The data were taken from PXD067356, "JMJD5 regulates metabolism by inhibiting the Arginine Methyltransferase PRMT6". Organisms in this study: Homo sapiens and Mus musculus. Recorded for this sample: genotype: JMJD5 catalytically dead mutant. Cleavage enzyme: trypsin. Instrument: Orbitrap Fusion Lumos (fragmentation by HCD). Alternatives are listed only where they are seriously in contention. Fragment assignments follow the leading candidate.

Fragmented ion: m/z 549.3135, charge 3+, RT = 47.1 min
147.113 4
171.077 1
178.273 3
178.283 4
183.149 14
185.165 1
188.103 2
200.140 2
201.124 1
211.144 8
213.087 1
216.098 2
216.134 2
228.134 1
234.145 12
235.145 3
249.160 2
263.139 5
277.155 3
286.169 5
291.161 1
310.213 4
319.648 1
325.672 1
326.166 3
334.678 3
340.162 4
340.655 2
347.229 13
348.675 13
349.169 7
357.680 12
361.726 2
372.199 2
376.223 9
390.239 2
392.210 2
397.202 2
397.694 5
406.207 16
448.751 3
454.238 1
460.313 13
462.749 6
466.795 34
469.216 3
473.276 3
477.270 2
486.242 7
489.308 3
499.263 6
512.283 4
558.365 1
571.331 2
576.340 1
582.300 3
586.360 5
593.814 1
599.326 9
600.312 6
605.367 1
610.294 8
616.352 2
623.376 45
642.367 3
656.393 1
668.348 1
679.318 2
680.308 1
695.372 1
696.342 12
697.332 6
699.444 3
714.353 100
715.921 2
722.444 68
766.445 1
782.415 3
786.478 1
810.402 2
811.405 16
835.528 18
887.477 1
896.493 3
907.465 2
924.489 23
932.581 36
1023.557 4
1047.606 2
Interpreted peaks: 147.113 is y1; 234.145 is y2; 347.229 is y3; 460.313 is y4; 623.376 is y5; 722.444 is y6; 361.726 is y6^2+; 835.528 is y7; 932.581 is y8; 466.795 is y8^2+; 1047.606 is y9; 715.921 is y12^2+; 766.445 is y13^2+; 216.098 is b2; 372.199 is b3; 486.242 is b4; 599.326 is b5; 714.353 is b6; 357.680 is b6^2+; 811.405 is b7; 406.207 is b7^2+; 924.489 is b8; 462.749 is b8^2+; 1023.557 is b9; 512.283 is b9^2+; 593.814 is b10^2+; 216.134 is y2-H2O; 605.367 is y5-H2O; 469.216 is b4-NH3; 582.300 is b5-NH3; 291.161 is b5-H2O^2+; 696.342 is b6-H2O; 697.332 is b6-NH3; 348.675 is b6-H2O^2+; 349.169 is b6-NH3^2+; 397.202 is b7-H2O^2+; 397.694 is b7-NH3^2+; 907.465 is b8-NH3; 454.238 is b8-NH3^2+; 188.103 is a2; 571.331 is a5; 896.493 is a8; 183.149 is internal-PL-CO; 200.140 is internal-NL-CO; 201.124 is internal-LS; 211.144 is internal-PL; 213.087 is internal-DP; 228.134 is internal-NL; 235.145 is internal-VY-CO; 249.160 is internal-YL-CO; 263.139 is internal-VY; 277.155 is internal-YL; 310.213 is internal-PLV; 376.223 is internal-LVY; 390.239 is internal-YLL; 473.276 is internal-PLVY; 477.270 is internal-YLLS; 489.308 is internal-LVYL; 499.263 is internal-RNLD; 586.360 is internal-PLVYL; 699.444 is internal-PLVYLL
Interpretation: NTRNLDPLVYLLSK
Match confidence: 0.99
Calculated mass: 1644.9199 Da
Share of listed intensity explained: 90%
Backbone bonds with an ion: 13 of 13
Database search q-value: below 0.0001
Precursor neutral mass: 1644.919 Da
Residues the ladder does not order: none